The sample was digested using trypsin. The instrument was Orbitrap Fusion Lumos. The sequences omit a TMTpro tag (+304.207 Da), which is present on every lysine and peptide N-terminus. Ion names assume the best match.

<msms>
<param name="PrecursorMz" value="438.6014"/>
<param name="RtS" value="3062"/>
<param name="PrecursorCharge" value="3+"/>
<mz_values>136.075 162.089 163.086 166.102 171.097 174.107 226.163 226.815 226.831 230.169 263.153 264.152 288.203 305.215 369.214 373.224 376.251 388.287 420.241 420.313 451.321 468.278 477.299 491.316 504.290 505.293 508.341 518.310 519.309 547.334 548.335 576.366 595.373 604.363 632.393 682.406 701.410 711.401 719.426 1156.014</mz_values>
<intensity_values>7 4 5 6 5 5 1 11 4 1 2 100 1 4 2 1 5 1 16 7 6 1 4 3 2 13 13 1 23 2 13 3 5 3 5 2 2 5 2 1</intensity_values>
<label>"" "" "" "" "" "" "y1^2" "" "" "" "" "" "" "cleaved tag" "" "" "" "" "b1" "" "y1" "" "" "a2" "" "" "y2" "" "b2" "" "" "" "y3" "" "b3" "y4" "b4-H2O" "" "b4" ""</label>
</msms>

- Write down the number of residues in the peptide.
  7 residues long.

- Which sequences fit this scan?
  N(+0.98)VLSSGK
Conf.: secure